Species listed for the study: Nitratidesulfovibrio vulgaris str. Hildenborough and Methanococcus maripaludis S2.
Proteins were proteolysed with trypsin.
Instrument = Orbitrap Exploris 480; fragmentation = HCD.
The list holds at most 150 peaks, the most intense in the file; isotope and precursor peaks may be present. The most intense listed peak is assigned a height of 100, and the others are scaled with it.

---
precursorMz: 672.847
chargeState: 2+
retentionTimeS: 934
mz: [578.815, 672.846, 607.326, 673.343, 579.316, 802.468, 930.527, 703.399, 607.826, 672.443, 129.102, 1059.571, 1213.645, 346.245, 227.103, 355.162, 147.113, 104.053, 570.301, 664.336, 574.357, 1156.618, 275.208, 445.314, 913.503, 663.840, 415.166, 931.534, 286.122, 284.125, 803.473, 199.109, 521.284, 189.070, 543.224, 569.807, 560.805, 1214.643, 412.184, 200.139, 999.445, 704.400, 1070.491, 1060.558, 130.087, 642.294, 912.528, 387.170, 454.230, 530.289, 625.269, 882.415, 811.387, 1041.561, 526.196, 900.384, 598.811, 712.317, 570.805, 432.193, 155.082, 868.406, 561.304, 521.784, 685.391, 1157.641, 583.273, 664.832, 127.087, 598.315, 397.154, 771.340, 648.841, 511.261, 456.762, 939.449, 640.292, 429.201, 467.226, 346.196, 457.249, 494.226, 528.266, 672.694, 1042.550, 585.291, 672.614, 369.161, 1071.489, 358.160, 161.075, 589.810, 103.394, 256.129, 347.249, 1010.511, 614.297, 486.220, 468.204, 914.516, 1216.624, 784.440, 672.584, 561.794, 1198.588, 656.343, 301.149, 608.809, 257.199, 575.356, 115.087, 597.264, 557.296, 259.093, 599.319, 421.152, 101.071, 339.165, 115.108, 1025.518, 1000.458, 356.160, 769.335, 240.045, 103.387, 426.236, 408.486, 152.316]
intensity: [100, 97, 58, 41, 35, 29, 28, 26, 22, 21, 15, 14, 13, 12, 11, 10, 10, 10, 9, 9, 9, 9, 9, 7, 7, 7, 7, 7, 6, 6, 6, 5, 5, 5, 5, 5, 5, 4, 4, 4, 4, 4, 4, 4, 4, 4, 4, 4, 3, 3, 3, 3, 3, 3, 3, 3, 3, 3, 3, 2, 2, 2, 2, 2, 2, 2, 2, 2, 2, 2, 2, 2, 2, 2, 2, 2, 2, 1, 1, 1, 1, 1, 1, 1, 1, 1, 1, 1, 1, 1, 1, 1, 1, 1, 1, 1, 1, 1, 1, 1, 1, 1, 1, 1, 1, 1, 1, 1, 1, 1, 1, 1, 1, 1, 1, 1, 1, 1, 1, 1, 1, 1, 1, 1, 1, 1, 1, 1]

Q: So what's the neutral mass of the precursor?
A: Take the m/z, subtract 1.00728, multiply what remains by 2, and you get 1343.679 Da.

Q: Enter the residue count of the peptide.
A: Number of residues: 12.

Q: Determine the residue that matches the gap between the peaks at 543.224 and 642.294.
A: Gap: 99.070 | Match: valine (V) | Residue mass: 99.068

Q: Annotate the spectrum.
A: y1 147.11, y2 275.21, y3 346.25, y4 445.31, y5 574.36, y6 703.40, y7 802.47, y8 930.53, y9 1059.57, y9++ 530.29, y10 1156.62, y10++ 578.82, y11 1213.65, y11++ 607.33, b2 189.07, b3 286.12, b4 415.17, b5 543.22, b6 642.29, b7 771.34, b8 900.38, b9 999.45, b10 1070.49, b11 1198.59, y1-H2O 129.10, y1-NH3 130.09, y2-H2O 257.20, y6-H2O 685.39, y8-NH3 913.50, y8-H2O++ 456.76, y9-H2O 1041.56, y9-NH3 1042.55, y9-H2O++ 521.28, y10-H2O++ 569.81, y10-NH3++ 570.30, y11-H2O++ 598.32, y11-NH3++ 598.81, b4-H2O 397.15, b5-NH3 526.20, b6-NH3 625.27, a2 161.08, a4 387.17, a6 614.30, precursor-H2O++ 663.84, precursor-NH3++ 664.34, precursor++ 672.85, internal GP-CO 127.09, internal GP 155.08, internal PE-CO 199.11, internal AK 200.14, internal PE 227.10, internal EE 259.09, internal GPE 284.13, internal PEQ 355.16, internal VEE 358.16, internal GPEQ 412.18, internal EEVA 429.20, internal PEQV 454.23, internal EQVE 486.22, internal PEQVE 583.27, internal PEQVEE 712.32, imm. Q 101.07, imm. M 104.05, y3 13C 347.25, y9-H2O++ 13C 521.78, y10-NH3++ 13C 570.81, y5 13C 575.36, y10++ 13C 579.32, y11++ 13C 607.83, precursor-NH3++ 13C 664.83, precursor++ 13C 673.34, y6 13C 704.40, y7 13C 803.47, y8 13C 931.53, b10 13C 1071.49, y11 13C 1214.64

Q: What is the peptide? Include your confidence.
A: MGPEQVEEVAKK (secure)

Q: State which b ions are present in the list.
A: b2, b3, b4, b5, b6, b7, b8, b9, b10 and b11.

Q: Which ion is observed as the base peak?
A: You are looking at y10++ at m/z 578.815, which corresponds to the last 10 residues (PEQVEEVAKK), charge 2+.